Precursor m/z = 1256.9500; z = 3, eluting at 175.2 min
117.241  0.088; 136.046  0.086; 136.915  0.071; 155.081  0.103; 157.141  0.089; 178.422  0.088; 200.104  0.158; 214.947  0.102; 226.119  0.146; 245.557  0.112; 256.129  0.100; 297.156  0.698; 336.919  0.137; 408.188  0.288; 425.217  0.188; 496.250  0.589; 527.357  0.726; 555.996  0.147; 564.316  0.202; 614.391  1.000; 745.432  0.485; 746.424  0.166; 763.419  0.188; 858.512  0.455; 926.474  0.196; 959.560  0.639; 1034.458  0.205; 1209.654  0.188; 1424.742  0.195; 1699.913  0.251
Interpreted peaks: 155.081 [internal-PG], 200.104 [b2], 226.119 [internal-QP], 256.129 [internal-SPA], 297.156 [b3], 408.188 [b5-17], 425.217 [b5], 496.250 [b6], 527.357 [y5], 614.391 [y6], 745.432 [y7], 763.419 [b9], 858.512 [y8], 926.474 [b10], 959.560 [y9], 1209.654 [y11], 1424.742 [y13]
Candidates, best first:
1) AQPGAAPGIYQQSAEASSSQGTAANSQSYTIMSPAVLK at M+1 | high, 90%
Mods: none
Calculated mass: 3766.8108 Da
Backbone bonds with an ion: 13 of 37
Protein match: RNA-binding protein 10 (RBM10, P98175)
Protein positions: 499-536
Taxon: Homo sapiens
Neutral mass: 3767.828 Da (M+1 peak)
Order not fixed by the main ion series: A1-Q2, G4-A5, P7-I9, Q11-N25, S26-Q27, S28-Y29, P34-K38

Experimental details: The sample was obtained from Homo sapiens. Conditions of this sample: strain: HEK293T; material: cells; method: Q Exactive, data-dependent MS/MS. The protease used was trypsin. Peptides were fragmented with HCD.